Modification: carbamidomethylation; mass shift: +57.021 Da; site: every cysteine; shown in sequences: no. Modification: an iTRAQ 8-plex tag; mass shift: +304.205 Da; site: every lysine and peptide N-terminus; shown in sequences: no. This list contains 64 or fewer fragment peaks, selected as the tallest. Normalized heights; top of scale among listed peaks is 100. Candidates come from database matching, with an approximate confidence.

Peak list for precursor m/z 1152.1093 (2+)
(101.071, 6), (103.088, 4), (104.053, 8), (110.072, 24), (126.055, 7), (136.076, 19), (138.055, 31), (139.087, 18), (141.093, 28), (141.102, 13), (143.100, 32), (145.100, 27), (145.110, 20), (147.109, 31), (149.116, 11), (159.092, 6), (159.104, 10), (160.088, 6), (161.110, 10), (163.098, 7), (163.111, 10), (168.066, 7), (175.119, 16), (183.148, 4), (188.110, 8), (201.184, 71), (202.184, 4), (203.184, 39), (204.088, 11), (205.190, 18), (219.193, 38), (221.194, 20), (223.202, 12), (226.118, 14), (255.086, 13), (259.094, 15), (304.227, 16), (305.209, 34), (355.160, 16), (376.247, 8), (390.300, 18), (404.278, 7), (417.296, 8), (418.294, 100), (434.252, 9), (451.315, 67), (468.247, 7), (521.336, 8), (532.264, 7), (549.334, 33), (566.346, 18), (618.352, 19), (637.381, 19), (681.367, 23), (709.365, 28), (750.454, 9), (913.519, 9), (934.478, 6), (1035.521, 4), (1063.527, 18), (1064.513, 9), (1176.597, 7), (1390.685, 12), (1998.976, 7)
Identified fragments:
b1	418.29
y1	451.32
intact tag	305.21
b2	549.33
b3	709.37
a3	681.37
y3	637.38
imm(Y)	136.08
y2	566.35
b6	1063.53
a1	390.30
int. PQE	355.16
b9	1390.69
y4	750.45
y5	913.52
a2	521.34
imm(M)	104.05
b7	1176.60
b5	934.48
imm(Q)	101.07
a6	1035.52
Top hit: LMCPQEIVDYIADK - 99%
Formula: C88[13C]14H167N23[15N]2O30S2 | Precursor mass error: -5.3 ppm | Intensity explained: 41% | Bonds covered: 11 of 13 | Protein's organism: Homo sapiens | Residues whose order the peaks leave open: P4-Q5, V8-D9

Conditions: Material from Homo sapiens was analysed. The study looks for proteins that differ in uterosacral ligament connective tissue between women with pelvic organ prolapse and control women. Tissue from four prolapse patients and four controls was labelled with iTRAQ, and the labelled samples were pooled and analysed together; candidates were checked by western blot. The digesting enzyme was trypsin. Instrument: Q Exactive.